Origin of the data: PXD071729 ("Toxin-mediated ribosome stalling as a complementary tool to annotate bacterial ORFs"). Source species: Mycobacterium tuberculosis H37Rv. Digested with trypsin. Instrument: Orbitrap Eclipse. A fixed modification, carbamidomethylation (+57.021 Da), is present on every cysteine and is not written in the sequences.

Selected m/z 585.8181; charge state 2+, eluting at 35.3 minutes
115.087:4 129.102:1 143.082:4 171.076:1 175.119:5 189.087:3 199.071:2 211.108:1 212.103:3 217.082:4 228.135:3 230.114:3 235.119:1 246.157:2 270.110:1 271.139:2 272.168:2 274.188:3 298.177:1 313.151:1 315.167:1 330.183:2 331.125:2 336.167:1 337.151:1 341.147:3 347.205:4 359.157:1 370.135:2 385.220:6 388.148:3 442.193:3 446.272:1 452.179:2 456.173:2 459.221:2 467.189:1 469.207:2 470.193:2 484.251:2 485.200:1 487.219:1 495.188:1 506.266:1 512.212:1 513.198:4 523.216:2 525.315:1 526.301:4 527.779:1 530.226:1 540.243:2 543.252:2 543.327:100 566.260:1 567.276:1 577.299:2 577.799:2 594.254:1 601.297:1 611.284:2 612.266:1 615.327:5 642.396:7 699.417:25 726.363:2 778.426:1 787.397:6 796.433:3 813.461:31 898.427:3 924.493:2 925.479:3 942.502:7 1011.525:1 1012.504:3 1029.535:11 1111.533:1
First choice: VQSLQPHYAK 90%
Mass error: +2.0 ppm
Bond coverage: 3 of 9
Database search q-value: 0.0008
Taxon: Mycobacterium tuberculosis
Measured neutral mass: 1169.622 Da
Ions assigned: 129.102 y1-H2O, 211.108 b2-NH3, 228.135 b2, 315.167 b3, 527.779 y9-NH3 2+, 577.299 prec-NH3 2+, 577.799 prec-NH3 2+ iso1, 615.327 y5, 726.363 y6-NH3, 925.479 y8-H2O
Looks chimeric with: AASENGVPVTAR/2 at m/z 586.31, with 143.082 b2, 175.119 y1, 230.114 b3, 246.157 y2, 347.205 y3, 359.157 b4, 446.272 y4, 543.327 y5, 642.396 y6, 699.417 y7, 813.461 y8, 942.502 y9, 1029.535 y10